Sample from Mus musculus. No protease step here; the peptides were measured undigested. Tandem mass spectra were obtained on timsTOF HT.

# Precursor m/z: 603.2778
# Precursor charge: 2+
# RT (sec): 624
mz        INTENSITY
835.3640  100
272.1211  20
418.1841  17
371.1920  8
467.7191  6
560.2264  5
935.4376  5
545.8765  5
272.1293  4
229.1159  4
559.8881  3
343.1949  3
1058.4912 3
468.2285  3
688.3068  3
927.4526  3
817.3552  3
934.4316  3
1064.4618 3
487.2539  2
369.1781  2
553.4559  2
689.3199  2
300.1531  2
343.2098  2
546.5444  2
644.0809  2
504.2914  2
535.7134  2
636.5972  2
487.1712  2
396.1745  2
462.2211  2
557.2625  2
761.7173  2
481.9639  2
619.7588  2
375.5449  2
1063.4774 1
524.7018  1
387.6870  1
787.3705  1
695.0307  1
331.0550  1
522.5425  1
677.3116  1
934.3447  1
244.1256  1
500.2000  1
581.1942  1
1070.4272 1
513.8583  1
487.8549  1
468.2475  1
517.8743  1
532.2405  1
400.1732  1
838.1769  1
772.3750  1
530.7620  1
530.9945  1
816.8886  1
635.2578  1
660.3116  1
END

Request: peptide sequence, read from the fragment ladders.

Neutral mass 1204.541 Da (precursor m/z 603.2778, 2+).

With water plus a proton (19.018) as the starting point, the y ladder from the C-terminus reads:
y(n) 835.3640: +816.3462 = a stretch that the mass alone does not identify
y(n) 934.4316: +99.0676 = V
y(n) 1063.4774: +129.0458 = E
The last y ion falls 142.07 short of MH+, which corresponds to tentatively A + A

Take a proton (1.007) as the start and read the b series from the N-terminus:
b(n) 272.1211: +271.1138 = a gap, perhaps D + R
b(n) 371.1920: +99.0709 = V
b(n) 468.2475: +97.0555 = P
b(n) 927.4526: +459.2051 = a stretch that the mass alone does not identify
b(n) 1058.4912: +131.0386 = M
Interval from the last b ion to the full peptide (MH+ less H2O): 129.05 = E

Combined: [142.07]EVP[459.2051]ME. These steps give only the mass of each gap.

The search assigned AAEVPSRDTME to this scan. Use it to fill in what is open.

142.07 = AA (calculated 142.074)
459.2051 = SRDT (calculated 459.208)
Total: 1204.539 Da calculated, 1204.541 Da from the precursor.

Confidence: secure, 99%
What each peak is:
y7 835.3640
y7²⁺ 418.1841
y8 934.4316
y8²⁺ 467.7191
y9 1063.4774
y9²⁺ 532.2405
b3 272.1211
b4 371.1920
b5 468.2475
b9 927.4526
b10 1058.4912
y7-H2O 817.3552
a3 244.1256
int AEV 300.1531
int PSRDTM 688.3068